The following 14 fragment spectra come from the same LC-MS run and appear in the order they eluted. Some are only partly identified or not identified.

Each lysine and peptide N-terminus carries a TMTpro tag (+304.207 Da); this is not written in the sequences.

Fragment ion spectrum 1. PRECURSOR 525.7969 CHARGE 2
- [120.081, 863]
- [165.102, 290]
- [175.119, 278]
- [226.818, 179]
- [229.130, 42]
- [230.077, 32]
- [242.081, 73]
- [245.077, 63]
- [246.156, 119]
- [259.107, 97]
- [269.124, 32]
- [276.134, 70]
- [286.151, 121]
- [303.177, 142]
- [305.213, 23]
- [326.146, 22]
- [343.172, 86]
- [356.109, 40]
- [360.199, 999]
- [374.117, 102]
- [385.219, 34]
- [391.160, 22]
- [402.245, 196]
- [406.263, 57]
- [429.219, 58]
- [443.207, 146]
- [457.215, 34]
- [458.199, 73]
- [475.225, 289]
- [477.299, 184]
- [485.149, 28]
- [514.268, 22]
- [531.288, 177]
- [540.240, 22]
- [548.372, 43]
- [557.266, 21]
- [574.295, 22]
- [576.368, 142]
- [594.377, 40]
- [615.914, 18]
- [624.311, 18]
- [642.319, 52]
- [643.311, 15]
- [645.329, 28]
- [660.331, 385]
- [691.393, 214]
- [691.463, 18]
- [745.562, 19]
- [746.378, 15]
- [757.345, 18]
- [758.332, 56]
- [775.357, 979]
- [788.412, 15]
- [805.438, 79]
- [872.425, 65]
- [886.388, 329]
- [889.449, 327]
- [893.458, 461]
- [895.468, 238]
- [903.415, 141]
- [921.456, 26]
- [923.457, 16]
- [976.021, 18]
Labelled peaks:
mz,ion
175.12,y1
246.16,y2
360.20,y3
475.23,y4
574.30,y5
645.33,y6
406.26,b1
477.30,b2
576.37,b3
691.39,b4
805.44,b5
229.13,y2-NH3
343.17,y3-NH3
457.22,y4-H2O
458.20,y4-NH3
557.27,y5-NH3
788.41,b5-NH3
548.37,a3
305.21,cleaved tag
Top candidate: TAVN(deam)NAR
Confidence: 0.99

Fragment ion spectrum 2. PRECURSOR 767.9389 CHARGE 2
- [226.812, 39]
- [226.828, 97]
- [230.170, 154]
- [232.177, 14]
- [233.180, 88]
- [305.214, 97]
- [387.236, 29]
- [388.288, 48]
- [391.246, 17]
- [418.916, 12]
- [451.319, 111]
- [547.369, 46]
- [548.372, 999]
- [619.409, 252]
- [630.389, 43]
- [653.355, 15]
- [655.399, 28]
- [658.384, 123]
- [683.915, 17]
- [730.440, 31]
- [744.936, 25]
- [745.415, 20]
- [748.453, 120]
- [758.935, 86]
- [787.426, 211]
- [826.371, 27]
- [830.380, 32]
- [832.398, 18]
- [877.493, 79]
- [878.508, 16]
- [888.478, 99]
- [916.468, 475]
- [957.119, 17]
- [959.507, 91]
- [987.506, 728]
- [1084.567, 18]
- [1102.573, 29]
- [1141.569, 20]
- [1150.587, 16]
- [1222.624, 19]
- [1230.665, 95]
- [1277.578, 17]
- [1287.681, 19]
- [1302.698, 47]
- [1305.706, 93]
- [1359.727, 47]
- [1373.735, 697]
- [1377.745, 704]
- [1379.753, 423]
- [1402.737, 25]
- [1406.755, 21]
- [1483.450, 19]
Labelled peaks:
mz,ion
451.32,y1
548.37,y2
619.41,y3
748.45,y4
787.43,b5
916.47,b6
987.51,b7
1084.57,b8
730.44,y4-H2O
888.48,a6
959.51,a7
758.94,precursor-H2O++
305.21,cleaved tag
Top candidate: NPASP(ox)EAPK
Confidence: 0.15
Alternative assignments: NP(ox)ASPEAPK, probability 0.10
Positional isomers that this scan does not fully resolve.

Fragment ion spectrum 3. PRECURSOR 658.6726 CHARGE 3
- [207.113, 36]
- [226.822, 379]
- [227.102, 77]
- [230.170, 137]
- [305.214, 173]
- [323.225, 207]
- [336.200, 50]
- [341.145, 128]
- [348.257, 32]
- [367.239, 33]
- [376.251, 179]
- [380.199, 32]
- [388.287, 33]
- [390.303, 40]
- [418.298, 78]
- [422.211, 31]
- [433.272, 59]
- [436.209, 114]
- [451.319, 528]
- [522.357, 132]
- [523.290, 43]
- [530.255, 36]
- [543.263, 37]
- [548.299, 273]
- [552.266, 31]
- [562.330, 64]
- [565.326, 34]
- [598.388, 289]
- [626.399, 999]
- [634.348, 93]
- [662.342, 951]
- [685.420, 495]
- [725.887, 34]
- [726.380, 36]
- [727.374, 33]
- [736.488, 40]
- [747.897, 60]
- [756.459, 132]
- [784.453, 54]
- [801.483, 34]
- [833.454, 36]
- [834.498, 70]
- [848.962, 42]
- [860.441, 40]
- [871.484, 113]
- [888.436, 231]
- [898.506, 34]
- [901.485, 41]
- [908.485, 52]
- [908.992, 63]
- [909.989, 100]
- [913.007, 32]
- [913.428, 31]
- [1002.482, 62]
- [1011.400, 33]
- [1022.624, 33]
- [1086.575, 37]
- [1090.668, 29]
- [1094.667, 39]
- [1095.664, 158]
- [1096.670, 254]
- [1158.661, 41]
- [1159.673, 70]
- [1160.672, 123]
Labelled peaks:
mz,ion
451.32,y1
598.39,y2
685.42,y3
756.46,y4
871.48,y5
1086.58,y7
376.25,b1
433.27,b2
548.30,b3
662.34,b4
888.44,b6
1002.48,b7
348.26,a1
634.35,a4
860.44,a6
227.10,int PE
341.15,int NPE
305.21,cleaved tag
Top candidate: AGDNPENTN(deam)ASFK
Confidence: 0.99

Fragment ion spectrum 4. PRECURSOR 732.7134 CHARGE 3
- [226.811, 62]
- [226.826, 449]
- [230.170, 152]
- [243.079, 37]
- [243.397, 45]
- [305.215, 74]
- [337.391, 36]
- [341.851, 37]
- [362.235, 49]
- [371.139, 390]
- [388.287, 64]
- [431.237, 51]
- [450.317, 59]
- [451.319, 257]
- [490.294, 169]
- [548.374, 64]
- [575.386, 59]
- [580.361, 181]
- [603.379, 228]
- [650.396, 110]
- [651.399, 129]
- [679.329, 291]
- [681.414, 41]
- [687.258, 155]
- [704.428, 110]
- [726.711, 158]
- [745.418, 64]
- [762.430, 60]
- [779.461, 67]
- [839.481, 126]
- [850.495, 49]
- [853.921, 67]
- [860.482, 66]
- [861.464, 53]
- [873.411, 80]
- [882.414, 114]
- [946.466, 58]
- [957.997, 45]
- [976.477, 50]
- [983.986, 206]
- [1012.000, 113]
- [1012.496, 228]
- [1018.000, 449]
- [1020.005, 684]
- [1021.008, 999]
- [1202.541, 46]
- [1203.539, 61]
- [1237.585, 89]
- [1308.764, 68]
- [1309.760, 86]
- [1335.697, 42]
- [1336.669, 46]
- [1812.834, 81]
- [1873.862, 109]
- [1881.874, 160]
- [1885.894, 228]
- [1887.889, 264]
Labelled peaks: none
Top candidate: unidentified

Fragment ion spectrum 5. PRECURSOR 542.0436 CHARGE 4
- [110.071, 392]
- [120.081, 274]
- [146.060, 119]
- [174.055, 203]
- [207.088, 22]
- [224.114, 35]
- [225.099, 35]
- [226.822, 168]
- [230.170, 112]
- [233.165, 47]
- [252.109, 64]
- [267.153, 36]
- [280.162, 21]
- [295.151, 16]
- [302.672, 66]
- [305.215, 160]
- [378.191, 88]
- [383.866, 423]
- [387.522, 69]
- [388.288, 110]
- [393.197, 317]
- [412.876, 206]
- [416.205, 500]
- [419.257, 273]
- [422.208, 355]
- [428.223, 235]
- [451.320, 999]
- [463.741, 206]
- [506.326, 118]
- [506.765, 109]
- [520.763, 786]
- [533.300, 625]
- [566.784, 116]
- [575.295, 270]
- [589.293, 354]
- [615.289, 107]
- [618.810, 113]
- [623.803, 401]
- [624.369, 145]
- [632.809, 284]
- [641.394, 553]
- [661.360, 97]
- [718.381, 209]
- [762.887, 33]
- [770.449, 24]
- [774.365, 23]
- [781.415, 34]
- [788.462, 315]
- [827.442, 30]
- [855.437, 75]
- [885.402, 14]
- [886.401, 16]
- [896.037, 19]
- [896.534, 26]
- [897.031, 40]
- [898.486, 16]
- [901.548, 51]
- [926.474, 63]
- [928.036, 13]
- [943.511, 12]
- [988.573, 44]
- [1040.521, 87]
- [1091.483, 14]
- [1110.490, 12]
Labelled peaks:
mz,ion
451.32,y1
641.39,y2
788.46,y3
901.55,y4
988.57,y5
781.42,y11++
419.26,b1
533.30,b2
661.36,b4
718.38,b5
855.44,b6
428.22,b6++
926.47,b7
463.74,b7++
1040.52,b8
520.76,b8++
589.29,b9++
393.20,b9+++
632.81,b10++
422.21,b10+++
762.89,b12++
624.37,y2-NH3
770.45,y3-H2O
623.80,b10-H2O++
827.44,a6
898.49,a7
207.09,int HS-H2O
224.11,int NH-CO
225.10,int HS
252.11,int NH
110.07,imm(H)
120.08,imm(F)
305.22,cleaved tag
Top candidate: NNAGGHANHSLFW(kyn)K
Confidence: 0.90

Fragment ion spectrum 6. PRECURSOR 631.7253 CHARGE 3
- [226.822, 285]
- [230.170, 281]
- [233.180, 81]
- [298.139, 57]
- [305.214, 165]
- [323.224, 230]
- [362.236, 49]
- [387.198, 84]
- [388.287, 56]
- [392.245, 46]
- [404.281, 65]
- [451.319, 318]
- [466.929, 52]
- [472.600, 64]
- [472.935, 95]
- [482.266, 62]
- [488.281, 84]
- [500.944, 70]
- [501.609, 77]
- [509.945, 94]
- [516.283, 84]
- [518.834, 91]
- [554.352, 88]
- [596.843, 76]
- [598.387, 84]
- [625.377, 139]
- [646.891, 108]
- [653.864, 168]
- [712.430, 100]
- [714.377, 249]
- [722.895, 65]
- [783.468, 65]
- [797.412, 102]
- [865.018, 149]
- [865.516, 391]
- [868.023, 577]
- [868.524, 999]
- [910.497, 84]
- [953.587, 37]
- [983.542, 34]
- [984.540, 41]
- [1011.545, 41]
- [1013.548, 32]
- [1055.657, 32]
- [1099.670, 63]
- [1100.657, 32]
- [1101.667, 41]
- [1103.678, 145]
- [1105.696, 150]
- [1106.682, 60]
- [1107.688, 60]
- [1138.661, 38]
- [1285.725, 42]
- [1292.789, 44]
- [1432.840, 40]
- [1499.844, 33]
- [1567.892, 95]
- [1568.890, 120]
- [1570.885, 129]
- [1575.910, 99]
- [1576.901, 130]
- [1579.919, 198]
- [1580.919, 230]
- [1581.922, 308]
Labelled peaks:
mz,ion
451.32,y1
598.39,y2
712.43,y3
783.47,y4
983.54,y6
362.24,b1
518.83,b4++
1107.69,b5
554.35,b5++
1292.79,b7
646.89,b7++
305.21,cleaved tag
984.54,y6 isotope
Top candidate: GLKEAANFK isolated at M+3
Confidence: 0.80

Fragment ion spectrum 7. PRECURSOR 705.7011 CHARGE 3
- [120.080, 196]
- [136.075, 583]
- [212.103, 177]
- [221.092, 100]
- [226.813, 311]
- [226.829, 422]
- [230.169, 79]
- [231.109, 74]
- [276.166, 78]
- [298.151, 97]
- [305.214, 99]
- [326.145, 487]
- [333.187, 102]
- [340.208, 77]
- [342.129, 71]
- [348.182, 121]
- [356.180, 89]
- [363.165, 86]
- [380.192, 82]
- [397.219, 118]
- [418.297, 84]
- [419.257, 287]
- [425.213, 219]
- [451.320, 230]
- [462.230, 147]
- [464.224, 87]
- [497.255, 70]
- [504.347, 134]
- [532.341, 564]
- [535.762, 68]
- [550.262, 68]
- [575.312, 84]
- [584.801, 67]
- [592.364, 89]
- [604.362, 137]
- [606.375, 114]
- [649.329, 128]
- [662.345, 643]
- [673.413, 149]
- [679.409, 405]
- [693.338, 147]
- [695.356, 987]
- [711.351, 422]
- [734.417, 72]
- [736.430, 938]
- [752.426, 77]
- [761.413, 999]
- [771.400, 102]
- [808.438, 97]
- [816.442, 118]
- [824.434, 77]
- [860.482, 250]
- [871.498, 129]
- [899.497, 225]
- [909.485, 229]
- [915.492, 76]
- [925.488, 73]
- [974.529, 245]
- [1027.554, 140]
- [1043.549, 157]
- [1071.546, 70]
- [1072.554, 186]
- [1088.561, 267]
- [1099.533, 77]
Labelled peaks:
mz,ion
497.26,y4
711.35,y6
356.18,y6++
824.43,y7
925.49,y8
1088.56,y9
419.26,b1
532.34,b2
679.41,b3
736.43,b4
899.50,b5
1027.55,b6
693.34,y6-H2O
504.35,a2
871.50,a5
120.08,imm(F)
136.08,imm(Y)
305.21,cleaved tag
Top candidate: NIFGYQYTIP(ox)THQGR
Confidence: 0.60
Alternative assignments: NIFGYQYTIPTH(ox)QGR, probability 0.05
Positional isomers that this scan does not fully resolve.

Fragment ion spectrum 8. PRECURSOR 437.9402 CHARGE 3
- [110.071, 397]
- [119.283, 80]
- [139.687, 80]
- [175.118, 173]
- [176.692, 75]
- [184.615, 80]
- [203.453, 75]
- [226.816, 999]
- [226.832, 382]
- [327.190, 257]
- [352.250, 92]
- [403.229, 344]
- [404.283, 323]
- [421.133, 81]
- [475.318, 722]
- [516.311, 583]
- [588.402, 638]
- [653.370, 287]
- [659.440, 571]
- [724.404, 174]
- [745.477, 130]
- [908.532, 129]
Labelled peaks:
mz,ion
175.12,y1
403.23,y3
516.31,y4
653.37,y5
327.19,y5++
724.40,y6
908.53,y8
404.28,b1
475.32,b2
588.40,b3
659.44,b4
110.07,imm(H)
Top candidate: VALAHLLN(deam)R
Confidence: 0.95

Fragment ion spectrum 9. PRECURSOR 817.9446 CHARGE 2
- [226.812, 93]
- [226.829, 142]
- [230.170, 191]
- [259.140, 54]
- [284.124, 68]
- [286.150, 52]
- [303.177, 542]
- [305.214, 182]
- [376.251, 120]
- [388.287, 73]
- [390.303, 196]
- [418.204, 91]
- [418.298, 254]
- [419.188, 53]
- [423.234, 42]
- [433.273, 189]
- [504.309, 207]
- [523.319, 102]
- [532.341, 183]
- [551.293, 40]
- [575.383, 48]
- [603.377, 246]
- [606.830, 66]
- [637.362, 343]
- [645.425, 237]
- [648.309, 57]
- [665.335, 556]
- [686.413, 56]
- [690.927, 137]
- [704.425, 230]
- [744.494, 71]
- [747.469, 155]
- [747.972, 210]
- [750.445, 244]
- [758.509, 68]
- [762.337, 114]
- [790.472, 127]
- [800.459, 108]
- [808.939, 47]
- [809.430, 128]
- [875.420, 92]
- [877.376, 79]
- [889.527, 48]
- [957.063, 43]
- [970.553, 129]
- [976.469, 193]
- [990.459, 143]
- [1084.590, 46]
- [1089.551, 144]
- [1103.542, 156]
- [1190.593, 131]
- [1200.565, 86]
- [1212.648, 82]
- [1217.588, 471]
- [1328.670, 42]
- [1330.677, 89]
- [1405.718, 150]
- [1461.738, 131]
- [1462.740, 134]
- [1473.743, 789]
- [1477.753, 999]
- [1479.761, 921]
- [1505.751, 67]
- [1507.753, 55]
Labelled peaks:
mz,ion
423.23,y3
551.29,y4
665.34,y5
877.38,y7
990.46,y8
1103.54,y9
1217.59,y10
418.30,b1
532.34,b2
645.43,b3
758.51,b4
970.55,b6
1084.59,b7
1212.65,b8
259.14,y2-NH3
648.31,y5-NH3
1200.57,y10-NH3
390.30,a1
808.94,precursor-H2O++
809.43,precursor-NH3++
305.21,cleaved tag
Top candidate: INLLDD(-h2o)NQFTR
Confidence: 0.45
Alternative assignments: INLLD(-h2o)DNQFTR, probability 0.40
Positional isomers that this scan does not fully resolve.

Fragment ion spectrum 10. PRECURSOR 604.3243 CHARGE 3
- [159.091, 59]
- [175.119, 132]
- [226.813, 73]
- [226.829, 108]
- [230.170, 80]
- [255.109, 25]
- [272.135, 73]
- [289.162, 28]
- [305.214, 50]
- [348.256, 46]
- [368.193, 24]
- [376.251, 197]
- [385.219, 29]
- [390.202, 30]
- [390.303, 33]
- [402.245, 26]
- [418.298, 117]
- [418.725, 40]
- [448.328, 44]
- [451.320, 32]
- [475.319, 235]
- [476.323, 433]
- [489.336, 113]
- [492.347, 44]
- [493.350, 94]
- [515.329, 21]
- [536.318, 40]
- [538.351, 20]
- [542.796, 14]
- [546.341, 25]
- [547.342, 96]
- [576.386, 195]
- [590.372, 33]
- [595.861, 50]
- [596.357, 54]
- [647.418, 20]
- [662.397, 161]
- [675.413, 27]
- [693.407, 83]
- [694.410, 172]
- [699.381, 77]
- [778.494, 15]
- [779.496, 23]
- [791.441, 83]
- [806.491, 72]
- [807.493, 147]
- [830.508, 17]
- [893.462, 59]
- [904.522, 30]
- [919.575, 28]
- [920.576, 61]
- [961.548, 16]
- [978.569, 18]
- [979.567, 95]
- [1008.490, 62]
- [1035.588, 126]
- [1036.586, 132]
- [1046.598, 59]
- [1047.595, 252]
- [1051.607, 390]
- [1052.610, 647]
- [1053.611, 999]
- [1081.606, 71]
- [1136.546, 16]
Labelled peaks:
mz,ion
175.12,y1
536.32,y4
699.38,y5
418.73,y6++
893.46,y7
1008.49,y8
1136.55,y9
418.30,b1
489.34,b2
675.41,b3
390.30,a1
647.42,a3
159.09,imm(W)
305.21,cleaved tag
Top candidate: LAWQN(deam)GHYFTLR
Confidence: 0.90

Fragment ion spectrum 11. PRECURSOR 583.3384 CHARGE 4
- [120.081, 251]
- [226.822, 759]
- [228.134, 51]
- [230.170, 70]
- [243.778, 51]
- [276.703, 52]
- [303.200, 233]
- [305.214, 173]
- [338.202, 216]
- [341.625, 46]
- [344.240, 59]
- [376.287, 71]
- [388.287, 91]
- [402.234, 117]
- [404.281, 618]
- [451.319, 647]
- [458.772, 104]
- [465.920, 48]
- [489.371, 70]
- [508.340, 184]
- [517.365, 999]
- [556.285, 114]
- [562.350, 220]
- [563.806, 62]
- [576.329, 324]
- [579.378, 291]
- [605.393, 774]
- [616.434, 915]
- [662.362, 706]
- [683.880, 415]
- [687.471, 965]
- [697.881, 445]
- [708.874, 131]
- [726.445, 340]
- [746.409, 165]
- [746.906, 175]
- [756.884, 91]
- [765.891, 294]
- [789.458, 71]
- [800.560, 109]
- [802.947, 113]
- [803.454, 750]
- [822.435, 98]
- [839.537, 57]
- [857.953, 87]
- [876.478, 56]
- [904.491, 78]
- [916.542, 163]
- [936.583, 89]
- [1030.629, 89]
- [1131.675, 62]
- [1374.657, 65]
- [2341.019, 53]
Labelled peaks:
mz,ion
451.32,y1
579.38,y2
726.45,y3
839.54,y4
936.58,y5
708.87,y10++
765.89,y11++
822.44,y12++
857.95,y13++
404.28,b1
517.37,b2
616.43,b3
687.47,b4
800.56,b5
562.35,y2-NH3
756.88,y11-H2O++
376.29,a1
489.37,a2
228.13,int IN
120.08,imm(F)
305.21,cleaved tag
Top candidate: VIVAINSDANAPIFQK and a sodium ion in place of a proton (+21.982 Da), position not fixed by the fragments
Confidence: 0.90

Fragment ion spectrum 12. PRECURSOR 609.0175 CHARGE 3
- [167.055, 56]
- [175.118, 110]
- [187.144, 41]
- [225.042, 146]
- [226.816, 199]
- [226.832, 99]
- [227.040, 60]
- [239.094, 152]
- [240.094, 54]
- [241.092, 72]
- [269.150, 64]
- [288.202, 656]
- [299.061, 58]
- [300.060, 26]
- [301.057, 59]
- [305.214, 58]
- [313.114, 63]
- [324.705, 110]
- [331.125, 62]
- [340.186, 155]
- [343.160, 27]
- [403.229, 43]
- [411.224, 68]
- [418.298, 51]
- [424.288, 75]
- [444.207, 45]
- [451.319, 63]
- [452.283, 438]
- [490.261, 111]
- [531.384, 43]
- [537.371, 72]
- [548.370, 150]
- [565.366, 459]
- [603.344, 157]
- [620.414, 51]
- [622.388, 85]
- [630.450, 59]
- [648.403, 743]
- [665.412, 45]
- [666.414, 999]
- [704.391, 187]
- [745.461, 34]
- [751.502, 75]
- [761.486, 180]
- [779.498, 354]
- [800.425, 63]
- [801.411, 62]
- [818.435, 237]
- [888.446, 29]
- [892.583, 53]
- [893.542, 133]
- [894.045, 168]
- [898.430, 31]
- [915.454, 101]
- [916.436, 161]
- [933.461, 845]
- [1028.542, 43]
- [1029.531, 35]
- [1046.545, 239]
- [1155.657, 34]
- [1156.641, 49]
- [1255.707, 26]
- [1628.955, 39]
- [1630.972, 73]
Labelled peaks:
mz,ion
175.12,y1
288.20,y2
403.23,y3
490.26,y4
603.34,y5
704.39,y6
818.44,y7
933.46,y8
1046.55,y9
452.28,b1
565.37,b2
666.41,b3
779.50,b4
892.58,b5
800.43,y7-H2O
801.41,y7-NH3
915.45,y8-H2O
916.44,y8-NH3
1028.54,y9-H2O
648.40,b3-H2O
761.49,b4-H2O
424.29,a1
537.37,a2
751.50,a4
313.11,int N(deam)NT-H2O
331.13,int N(deam)NT
343.16,int IN(deam)N
444.21,int IN(deam)NT
305.21,cleaved tag
Top candidate: FITIIN(deam)NTLSDIR
Confidence: 0.90

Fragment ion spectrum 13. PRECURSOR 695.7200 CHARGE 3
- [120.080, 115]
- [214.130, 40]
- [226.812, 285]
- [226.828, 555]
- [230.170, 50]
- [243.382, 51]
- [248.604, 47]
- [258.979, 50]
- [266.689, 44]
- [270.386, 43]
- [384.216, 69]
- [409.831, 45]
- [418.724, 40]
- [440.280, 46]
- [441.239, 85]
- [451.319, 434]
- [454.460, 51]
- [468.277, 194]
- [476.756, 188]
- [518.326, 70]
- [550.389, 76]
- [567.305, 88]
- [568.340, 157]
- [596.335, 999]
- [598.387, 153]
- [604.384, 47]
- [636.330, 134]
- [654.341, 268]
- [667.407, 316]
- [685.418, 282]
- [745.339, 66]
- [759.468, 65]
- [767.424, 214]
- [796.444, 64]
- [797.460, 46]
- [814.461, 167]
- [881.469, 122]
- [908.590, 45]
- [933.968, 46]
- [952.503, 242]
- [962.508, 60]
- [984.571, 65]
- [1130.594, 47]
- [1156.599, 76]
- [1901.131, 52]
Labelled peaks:
mz,ion
451.32,y1
598.39,y2
685.42,y3
814.46,y4
984.57,y6
567.31,b2
654.34,b3
767.42,b4
881.47,b5
952.50,b6
1156.60,b8
667.41,y3-H2O
796.44,y4-H2O
636.33,b3-H2O
120.08,imm(F)
Top candidate: DFSLNAFGLESFK isolated at M+2
Confidence: 0.99

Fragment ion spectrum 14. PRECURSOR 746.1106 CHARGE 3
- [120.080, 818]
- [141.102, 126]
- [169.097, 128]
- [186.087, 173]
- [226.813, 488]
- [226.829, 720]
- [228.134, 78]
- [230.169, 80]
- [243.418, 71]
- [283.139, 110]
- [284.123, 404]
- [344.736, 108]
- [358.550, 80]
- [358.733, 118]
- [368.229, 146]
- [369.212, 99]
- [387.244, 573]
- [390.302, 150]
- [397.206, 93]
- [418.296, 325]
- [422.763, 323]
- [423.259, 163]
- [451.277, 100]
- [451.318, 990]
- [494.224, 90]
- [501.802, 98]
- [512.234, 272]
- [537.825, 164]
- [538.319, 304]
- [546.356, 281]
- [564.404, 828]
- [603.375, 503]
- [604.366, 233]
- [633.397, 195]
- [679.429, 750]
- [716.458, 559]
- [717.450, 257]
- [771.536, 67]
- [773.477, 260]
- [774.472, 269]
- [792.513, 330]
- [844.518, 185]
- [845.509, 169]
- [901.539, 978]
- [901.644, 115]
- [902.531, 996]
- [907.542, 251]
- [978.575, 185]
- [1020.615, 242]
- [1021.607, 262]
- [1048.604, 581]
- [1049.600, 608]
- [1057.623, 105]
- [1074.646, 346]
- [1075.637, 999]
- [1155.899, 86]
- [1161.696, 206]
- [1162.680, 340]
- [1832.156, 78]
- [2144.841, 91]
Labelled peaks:
mz,ion
451.32,y1
564.40,y2
679.43,y3
792.51,y4
907.54,y5
978.58,y6
1075.64,y7
538.32,y7++
418.30,b1
546.36,b2
603.38,b3
716.46,b4
773.48,b5
844.52,b6
901.54,b7
1048.60,b8
1161.70,b9
1057.62,y7-H2O
390.30,a1
1020.62,a8
141.10,int PA-CO
169.10,int PA
186.09,int QG
228.13,int GIG
284.12,int PAN(deam)
397.21,int IPAN(deam)
512.23,int PAN(deam)LD
120.08,imm(F)
1049.60,b8 isotope
Top candidate: IQGIGAGFIPAN(deam)LDLK
Confidence: 0.99

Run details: Protease: trypsin. Tandem mass spectra were obtained on Orbitrap Fusion Lumos.